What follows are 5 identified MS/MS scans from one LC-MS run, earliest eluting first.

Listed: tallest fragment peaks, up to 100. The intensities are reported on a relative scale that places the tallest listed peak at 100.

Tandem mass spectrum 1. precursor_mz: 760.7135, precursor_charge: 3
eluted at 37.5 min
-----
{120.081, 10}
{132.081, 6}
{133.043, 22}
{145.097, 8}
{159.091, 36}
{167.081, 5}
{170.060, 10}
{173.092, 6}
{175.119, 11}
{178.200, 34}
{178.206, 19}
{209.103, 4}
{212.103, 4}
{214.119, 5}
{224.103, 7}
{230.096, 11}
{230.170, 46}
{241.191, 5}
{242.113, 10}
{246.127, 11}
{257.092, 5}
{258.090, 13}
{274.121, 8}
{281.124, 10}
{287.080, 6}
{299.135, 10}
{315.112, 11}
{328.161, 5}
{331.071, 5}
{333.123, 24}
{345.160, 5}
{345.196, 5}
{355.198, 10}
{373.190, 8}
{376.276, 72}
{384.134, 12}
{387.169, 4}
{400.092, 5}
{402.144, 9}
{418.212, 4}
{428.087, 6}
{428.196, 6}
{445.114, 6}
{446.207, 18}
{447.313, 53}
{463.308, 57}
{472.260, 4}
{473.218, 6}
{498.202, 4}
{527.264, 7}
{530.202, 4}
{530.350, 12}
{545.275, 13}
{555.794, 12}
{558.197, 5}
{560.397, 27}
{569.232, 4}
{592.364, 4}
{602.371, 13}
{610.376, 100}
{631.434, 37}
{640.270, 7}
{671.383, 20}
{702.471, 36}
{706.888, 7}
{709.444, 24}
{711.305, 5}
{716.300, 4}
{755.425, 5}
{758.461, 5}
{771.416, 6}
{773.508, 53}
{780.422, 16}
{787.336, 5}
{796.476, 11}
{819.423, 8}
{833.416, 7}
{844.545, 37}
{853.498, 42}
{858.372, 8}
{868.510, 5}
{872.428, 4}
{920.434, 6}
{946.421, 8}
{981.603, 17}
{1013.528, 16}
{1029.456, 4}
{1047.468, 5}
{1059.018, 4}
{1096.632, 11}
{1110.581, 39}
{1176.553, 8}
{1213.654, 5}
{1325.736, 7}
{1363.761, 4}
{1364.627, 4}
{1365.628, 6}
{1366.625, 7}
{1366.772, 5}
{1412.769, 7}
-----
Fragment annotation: immonium F 120.081; immonium C(cam) 133.043; a2 145.097; b2 173.092; cleaved tag 230.170; int(NPS-H2O) 281.124; int(NPS) 299.135; b3-H2O 315.112; int(VNN) 328.161; b3 333.123; int(AC(cam)L) 345.160; int(C(cam)LV) 373.190; y1 376.276; int(PC(cam)GS) 402.144; a4 418.212; b4-H2O 428.196; b4 446.207; y2 463.308; int(C(cam)LVV) 472.260; b5-H2O 527.264; b5 545.275; y8^2+ 555.794; y3-H2O 592.364; y3 610.376; y4 709.444; y5 796.476; y6 853.498; b8 872.428; y7 1013.528; y8 1110.581
Possible identities:
#1 TAC(cam)LVVNNPSNPC(cam)GSVFSK(tmt)	0.99
Theoretical neutral mass: 2279.1241 Da
From protein: Tyrosine aminotransferase (Tat, Q8QZR1)

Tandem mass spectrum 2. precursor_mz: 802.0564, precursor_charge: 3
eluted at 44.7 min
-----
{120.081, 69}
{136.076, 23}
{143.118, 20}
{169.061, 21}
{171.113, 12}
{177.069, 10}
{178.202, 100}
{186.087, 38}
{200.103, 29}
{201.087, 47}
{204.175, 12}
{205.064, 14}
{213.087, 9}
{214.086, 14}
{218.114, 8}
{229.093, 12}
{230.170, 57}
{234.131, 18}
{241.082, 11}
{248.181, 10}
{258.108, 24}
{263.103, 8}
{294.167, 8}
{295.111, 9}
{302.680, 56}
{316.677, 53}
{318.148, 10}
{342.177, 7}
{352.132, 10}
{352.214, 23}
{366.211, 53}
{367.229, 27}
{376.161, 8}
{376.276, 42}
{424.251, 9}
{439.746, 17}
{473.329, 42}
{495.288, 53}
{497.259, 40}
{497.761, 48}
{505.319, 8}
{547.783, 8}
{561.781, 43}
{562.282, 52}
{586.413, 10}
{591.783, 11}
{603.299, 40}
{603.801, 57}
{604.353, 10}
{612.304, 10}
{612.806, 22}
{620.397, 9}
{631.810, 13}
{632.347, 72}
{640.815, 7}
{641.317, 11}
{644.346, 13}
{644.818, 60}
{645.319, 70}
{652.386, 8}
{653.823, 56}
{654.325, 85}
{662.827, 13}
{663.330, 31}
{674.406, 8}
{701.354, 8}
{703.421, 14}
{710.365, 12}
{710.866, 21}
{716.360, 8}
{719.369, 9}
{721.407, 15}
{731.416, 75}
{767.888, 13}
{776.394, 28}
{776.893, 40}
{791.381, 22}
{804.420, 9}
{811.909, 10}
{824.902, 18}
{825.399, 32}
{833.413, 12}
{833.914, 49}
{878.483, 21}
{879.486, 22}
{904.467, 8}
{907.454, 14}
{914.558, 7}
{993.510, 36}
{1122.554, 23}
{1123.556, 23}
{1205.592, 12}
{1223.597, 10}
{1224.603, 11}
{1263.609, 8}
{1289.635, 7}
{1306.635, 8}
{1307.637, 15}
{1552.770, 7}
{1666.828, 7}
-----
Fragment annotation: immonium F 120.081; int(GL-CO) 143.118; int(GL) 171.113; int(M(ox)G-CO) 177.069; int(GQ) 186.087; y2-H2O 200.103; y2-NH3 201.087; int(M(ox)G) 205.064; y2 218.114; int(NN) 229.093; cleaved tag 230.170; y3-NH3 258.108; int(FD) 263.103; int(FM(ox)) 295.111; b3^2+ 316.677; int(M(ox)GL) 318.148; int(LNN) 342.177; int(FM(ox)G) 352.132; b4^2+ 366.211; b1 367.229; int(NNF) 376.161; b5^2+ 439.746; b2 495.288; b6^2+ 497.259; b6^2+ isotope 497.761; b7^2+ 561.781; b7^2+ isotope 562.282; b8-H2O^2+ 603.299; b8-H2O^2+ isotope 603.801; a3 604.353; b8^2+ 612.304; b3 632.347; b9-H2O^2+ 653.823; b9-H2O^2+ isotope 654.325; b9^2+ 662.827; a4 703.421; b10-H2O^2+ 710.365; b10-H2O^2+ isotope 710.866; b10^2+ 719.369; b4 731.416; b11^2+ 776.394; b11^2+ isotope 776.893; b12-NH3^2+ 824.902; b12-NH3^2+ isotope 825.399; b12^2+ 833.413; b5 878.483; b5 isotope 879.486; b6 993.510; b7 1122.554; b7 isotope 1123.556; b8-H2O 1205.592; b8 1223.597; b8 isotope 1224.603; b9-H2O 1306.635
Possible identities:
#1 (tmt)-HQHVFDETTLNNFM(ox)GLGQA	0.99
Theoretical neutral mass: 2403.1480 Da
From protein: Fumarylacetoacetase (Fah, P35505)
Specificity: one end was not made by the enzyme

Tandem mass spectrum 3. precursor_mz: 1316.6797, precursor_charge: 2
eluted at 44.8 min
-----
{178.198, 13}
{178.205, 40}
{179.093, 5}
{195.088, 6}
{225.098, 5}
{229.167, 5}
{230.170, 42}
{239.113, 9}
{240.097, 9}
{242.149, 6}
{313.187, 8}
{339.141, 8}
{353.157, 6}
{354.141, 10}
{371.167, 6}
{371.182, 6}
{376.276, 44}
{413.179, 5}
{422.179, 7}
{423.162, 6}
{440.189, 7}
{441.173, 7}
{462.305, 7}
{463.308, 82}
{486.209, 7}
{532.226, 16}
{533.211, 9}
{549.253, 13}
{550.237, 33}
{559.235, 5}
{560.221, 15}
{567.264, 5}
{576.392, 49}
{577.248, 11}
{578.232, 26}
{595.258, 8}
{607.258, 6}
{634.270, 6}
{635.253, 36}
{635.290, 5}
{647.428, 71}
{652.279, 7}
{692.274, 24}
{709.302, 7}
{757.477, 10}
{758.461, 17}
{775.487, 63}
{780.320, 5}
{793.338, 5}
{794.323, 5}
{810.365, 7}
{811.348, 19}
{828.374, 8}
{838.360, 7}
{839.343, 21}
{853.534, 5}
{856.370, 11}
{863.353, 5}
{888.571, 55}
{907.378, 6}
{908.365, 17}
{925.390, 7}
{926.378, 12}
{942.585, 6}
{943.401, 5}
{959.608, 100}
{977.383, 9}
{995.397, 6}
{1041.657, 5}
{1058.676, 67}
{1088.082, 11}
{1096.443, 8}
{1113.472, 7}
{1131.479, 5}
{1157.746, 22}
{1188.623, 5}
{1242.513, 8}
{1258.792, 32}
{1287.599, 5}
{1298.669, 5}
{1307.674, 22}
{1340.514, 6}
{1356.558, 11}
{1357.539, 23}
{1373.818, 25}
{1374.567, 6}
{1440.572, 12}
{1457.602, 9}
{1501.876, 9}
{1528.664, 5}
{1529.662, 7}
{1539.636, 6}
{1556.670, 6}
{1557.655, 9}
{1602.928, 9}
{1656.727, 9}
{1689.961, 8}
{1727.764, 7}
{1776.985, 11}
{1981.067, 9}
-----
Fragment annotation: int(HG) 195.088; int(SH) 225.098; cleaved tag 230.170; b2-H2O 239.113; b2-NH3 240.097; int(LQ) 242.149; int(ALQ) 313.187; int(NSH) 339.141; b3-H2O 353.157; b3-NH3 354.141; b3 371.167; y1 376.276; b4-H2O 440.189; b4-NH3 441.173; y2 463.308; a5 567.264; y3 576.392; b5-H2O 577.248; b5-NH3 578.232; b5 595.258; b6-H2O 634.270; b6-NH3 635.253; y4 647.428; b6 652.279; b7-NH3 692.274; b7 709.302; y5-H2O 757.477; y5-NH3 758.461; y5 775.487; b16-H2O^2+ 828.374; b8-H2O 838.360; b8-NH3 839.343; b8 856.370; y6 888.571; b9-H2O 925.390; b9-NH3 926.378; y7-NH3 942.585; b9 943.401; y7 959.608; y8-NH3 1041.657; y8 1058.676; y19^2+ 1088.082; b11-H2O 1113.472; b11 1131.479; y9 1157.746; y21^2+ 1188.623; b12-NH3 1242.513; y10 1258.792; p-H2O^2+ 1307.674; b13-H2O 1356.558; b13-NH3 1357.539; y11 1373.818; b13 1374.567; b14-H2O 1457.602; y12 1501.876; b15-H2O 1556.670; b15-NH3 1557.655; y13 1602.928; b16-NH3 1656.727; y14 1689.961; b17-NH3 1727.764; y15 1776.985; y17 1981.067
Possible identities:
#1 QQNSHGGFSSTQDTVVALQALSK(tmt)	0.99
Theoretical neutral mass: 2631.3455 Da
From protein: Pregnancy zone protein (Pzp, Q61838)

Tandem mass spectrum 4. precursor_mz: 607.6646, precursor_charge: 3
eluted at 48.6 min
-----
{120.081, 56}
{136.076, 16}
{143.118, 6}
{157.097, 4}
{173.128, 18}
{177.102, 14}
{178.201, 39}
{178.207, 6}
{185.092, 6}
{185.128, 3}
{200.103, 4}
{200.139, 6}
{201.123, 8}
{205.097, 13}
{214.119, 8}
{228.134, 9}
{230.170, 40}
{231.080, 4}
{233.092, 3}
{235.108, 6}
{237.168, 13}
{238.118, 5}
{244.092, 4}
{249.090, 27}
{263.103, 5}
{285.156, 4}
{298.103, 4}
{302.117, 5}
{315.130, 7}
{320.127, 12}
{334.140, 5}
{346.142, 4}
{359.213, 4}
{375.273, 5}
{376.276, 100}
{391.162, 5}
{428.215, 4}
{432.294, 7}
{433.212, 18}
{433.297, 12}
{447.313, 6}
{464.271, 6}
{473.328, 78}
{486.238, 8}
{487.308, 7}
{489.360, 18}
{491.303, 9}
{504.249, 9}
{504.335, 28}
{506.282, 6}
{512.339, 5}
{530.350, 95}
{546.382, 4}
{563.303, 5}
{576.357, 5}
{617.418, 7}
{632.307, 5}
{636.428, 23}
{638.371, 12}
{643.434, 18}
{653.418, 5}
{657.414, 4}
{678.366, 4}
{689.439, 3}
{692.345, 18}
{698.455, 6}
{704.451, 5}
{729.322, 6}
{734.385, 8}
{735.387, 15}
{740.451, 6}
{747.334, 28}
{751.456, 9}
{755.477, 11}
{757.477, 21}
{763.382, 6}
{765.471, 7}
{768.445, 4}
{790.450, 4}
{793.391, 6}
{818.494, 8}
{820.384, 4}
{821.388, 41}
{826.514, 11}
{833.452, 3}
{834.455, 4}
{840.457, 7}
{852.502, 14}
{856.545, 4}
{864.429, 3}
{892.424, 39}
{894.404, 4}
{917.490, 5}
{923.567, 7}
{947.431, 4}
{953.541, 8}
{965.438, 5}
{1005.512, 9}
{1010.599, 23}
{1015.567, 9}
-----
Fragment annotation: immonium F 120.081; b2-CH4SO 185.092; int(AL) 185.128; int(AQ) 200.103; int(NL-CO) 200.139; int(VN) 214.119; int(NL) 228.134; cleaved tag 230.170; b2-H2O 231.080; int(DF-CO) 235.108; y2^2+ 237.168; int(QD) 244.092; b2 249.090; int(DF) 263.103; int(AVN) 285.156; b3-H2O 302.117; int(AQD) 315.130; b3 320.127; int(DFA) 334.140; y1 376.276; int(QDF) 391.162; int(LAQD) 428.215; b4 433.212; y2 473.328; b5-H2O 486.238; b5 504.249; y3-H2O 512.339; y3 530.350; b6 632.307; y4 643.434; b7-H2O 729.322; y5-NH3 740.451; b7 747.334; y5 757.477; y6 856.545; b8 894.404; b9-H2O 947.431; b9 965.438
Possible identities:
#1 M(ox)TALAQDFAVNLGPK(tmt)	0.99
Theoretical neutral mass: 1819.9705 Da
From protein: Carnitine O-palmitoyltransferase 1, liver isoform (Cpt1a, P97742)

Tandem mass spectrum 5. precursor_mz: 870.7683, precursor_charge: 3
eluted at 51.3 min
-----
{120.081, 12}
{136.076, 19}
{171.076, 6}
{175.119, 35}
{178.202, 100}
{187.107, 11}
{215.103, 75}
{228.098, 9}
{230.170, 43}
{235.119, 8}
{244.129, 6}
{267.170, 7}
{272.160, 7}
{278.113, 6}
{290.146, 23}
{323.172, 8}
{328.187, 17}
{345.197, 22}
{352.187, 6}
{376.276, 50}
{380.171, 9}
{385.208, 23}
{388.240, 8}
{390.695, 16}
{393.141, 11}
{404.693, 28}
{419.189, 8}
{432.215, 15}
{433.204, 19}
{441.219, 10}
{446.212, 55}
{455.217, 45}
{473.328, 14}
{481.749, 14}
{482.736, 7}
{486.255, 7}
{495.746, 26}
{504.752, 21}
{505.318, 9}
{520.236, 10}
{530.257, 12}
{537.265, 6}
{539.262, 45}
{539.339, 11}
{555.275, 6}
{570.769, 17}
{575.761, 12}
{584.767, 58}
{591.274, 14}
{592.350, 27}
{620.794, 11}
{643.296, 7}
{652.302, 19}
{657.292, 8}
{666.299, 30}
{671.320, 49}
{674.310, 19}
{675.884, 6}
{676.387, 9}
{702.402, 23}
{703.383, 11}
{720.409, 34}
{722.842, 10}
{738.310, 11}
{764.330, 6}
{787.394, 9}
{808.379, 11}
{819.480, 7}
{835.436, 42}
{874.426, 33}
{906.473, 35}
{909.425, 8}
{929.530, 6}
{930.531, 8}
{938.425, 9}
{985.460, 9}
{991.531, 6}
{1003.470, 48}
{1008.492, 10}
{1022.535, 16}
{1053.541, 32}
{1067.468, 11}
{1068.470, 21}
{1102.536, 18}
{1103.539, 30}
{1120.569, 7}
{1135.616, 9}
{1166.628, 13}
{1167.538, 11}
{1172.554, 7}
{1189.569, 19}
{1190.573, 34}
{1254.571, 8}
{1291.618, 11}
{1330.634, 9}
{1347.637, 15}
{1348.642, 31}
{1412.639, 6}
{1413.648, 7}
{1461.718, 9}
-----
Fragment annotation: immonium F 120.081; immonium Y 136.076; cleaved tag 230.170; b1 345.197; y1 376.276; b5^2+ 404.693; b6-H2O^2+ 446.212; b6^2+ 455.217; b7-H2O^2+ 495.746; b7^2+ 504.752; y2 505.318; b3-NH3 539.262; b8-H2O^2+ 575.761; b8^2+ 584.767; y3 592.350; b9-H2O^2+ 657.292; b9^2+ 666.299; b4 671.320; y4-H2O 702.402; y4-NH3 703.383; y4 720.409; b10^2+ 722.842; b5 808.379; y5 835.436; y6 906.473; b6 909.425; b7 1008.492; y7 1053.541; y8 1166.628
Possible identities:
#1 (tmt)-DPNDHTVC(cam)YLLFAN(deam)QSEK(tmt)	0.99
Theoretical neutral mass: 2609.2837 Da
From protein: NADH-cytochrome b5 reductase 3 (Cyb5r3, Q9DCN2)

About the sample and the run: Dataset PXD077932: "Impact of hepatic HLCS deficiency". The sample is from Mus musculus. Study of how liver-specific loss of the biotin ligase Hlcs, which removes all biotin-dependent carboxylation, changes the liver proteome. Livers of 24 h fasted Hlcs floxed mice injected with eGFP (control) or iCre virus were pooled in one TMT 10-plex set and fractionated into 24 fractions. Experimental condition: run type: fraction series; material: liver; genotype: Hlcs floxed; time: 24 h fasted; tmt mix: eGFP-injected control and iCre-injected Hlcs liver knockout; fraction: 1. Enzyme: trypsin. Fragment spectra were generated by HCD and measured on Orbitrap Fusion Lumos.